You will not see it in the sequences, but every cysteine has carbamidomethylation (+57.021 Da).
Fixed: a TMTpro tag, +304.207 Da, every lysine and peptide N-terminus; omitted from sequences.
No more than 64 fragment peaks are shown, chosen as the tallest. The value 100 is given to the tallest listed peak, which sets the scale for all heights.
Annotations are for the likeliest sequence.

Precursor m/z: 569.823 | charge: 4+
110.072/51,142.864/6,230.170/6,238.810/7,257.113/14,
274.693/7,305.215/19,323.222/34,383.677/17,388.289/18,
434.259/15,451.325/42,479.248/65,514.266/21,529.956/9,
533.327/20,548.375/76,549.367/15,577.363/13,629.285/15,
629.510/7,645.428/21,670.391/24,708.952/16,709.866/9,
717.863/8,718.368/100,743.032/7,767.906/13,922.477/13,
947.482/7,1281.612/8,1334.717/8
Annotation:
y1 +K	451.325
y2 +P	548.375
y2^2+	274.693
y3 +P	645.428
y3^2+	323.222
b1 +E	434.259
b2 +V	533.327
b3 +H	670.391
b5 +HD	922.477
b9^2+	718.368
b9^3+	479.248
b10^2+ +V	767.906
b9-NH3^2+	709.866
int(DIRE)	514.266
imm H	110.072
cleaved tag	305.215
Proposed peptide: EVHHDIREDVPPPK
Confidence: 99%
Chemical formula: C89[13C]14H164N24[15N]4O29; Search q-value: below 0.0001; Precursor neutral mass: 2275.263 Da

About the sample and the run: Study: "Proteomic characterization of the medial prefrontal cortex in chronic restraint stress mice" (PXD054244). The sample comes from Mus musculus. Experimental condition: material: medial prefrontal cortex. Proteins were cut into peptides with trypsin. Note that the instrument was Orbitrap Fusion Lumos.